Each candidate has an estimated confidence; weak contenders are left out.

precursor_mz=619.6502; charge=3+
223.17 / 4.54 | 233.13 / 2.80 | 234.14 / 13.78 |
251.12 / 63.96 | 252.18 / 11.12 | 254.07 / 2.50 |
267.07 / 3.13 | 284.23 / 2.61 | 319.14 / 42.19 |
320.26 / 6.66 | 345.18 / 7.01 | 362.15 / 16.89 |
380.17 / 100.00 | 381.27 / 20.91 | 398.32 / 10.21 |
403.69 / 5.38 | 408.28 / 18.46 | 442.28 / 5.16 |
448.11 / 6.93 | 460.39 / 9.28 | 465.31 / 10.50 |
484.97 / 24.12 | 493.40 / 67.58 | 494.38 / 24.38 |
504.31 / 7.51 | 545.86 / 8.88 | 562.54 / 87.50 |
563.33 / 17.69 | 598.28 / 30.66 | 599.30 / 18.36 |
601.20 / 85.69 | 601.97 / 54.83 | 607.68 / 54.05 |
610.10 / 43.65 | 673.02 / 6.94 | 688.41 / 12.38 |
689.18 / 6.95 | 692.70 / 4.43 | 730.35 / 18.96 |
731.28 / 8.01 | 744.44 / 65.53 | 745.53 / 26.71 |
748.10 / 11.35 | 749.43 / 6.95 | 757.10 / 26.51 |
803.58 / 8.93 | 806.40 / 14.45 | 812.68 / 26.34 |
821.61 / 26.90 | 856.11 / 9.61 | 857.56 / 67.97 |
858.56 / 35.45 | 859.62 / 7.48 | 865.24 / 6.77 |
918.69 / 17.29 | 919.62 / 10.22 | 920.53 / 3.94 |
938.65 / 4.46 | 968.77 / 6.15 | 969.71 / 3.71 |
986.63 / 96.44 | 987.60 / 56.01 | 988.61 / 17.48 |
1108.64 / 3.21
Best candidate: SKEHANIGTIGHVDH[+57.0215]GK, probability 0.40
Measured neutral mass: 1855.929 Da
Peak annotations:
223.17 / 4.54 unassigned | 233.13 / 2.80 unassigned | 234.14 / 13.78 unassigned |
251.12 / 63.96 unassigned | 252.18 / 11.12 unassigned | 254.07 / 2.50 unassigned |
267.07 / 3.13 unassigned | 284.23 / 2.61 unassigned | 319.14 / 42.19 unassigned |
320.26 / 6.66 unassigned | 345.18 / 7.01 b3 | 362.15 / 16.89 unassigned |
380.17 / 100.00 y3-H2O | 381.27 / 20.91 y3-H2O+i | 398.32 / 10.21 y3 |
403.69 / 5.38 y7²⁺ | 408.28 / 18.46 unassigned | 442.28 / 5.16 unassigned |
448.11 / 6.93 unassigned | 460.39 / 9.28 y8²⁺ | 465.31 / 10.50 b4-NH3 |
484.97 / 24.12 unassigned | 493.40 / 67.58 unassigned | 494.38 / 24.38 unassigned |
504.31 / 7.51 unassigned | 545.86 / 8.88 b11-H2O²⁺ | 562.54 / 87.50 unassigned |
563.33 / 17.69 unassigned | 598.28 / 30.66 unassigned | 599.30 / 18.36 unassigned |
601.20 / 85.69 unassigned | 601.97 / 54.83 unassigned | 607.68 / 54.05 unassigned |
610.10 / 43.65 unassigned | 673.02 / 6.94 b13²⁺ | 688.41 / 12.38 y13²⁺ |
689.18 / 6.95 unassigned | 692.70 / 4.43 unassigned | 730.35 / 18.96 b14²⁺ |
731.28 / 8.01 unassigned | 744.44 / 65.53 unassigned | 745.53 / 26.71 unassigned |
748.10 / 11.35 y14-H2O²⁺ | 749.43 / 6.95 y6 | 757.10 / 26.51 y14²⁺ |
803.58 / 8.93 unassigned | 806.40 / 14.45 y7 | 812.68 / 26.34 unassigned |
821.61 / 26.90 y15²⁺ | 856.11 / 9.61 b16²⁺ | 857.56 / 67.97 unassigned |
858.56 / 35.45 unassigned | 859.62 / 7.48 unassigned | 865.24 / 6.77 unassigned |
918.69 / 17.29 unassigned | 919.62 / 10.22 unassigned | 920.53 / 3.94 unassigned |
938.65 / 4.46 b9 | 968.77 / 6.15 unassigned | 969.71 / 3.71 unassigned |
986.63 / 96.44 unassigned | 987.60 / 56.01 unassigned | 988.61 / 17.48 unassigned |
1108.64 / 3.21 b11

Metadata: Taxon: Staphylococcus aureus subsp. aureus str. Newman. The peptides come from proteins digested with trypsin. Fragments were measured at unit resolution, so match them within 0.5 m/z.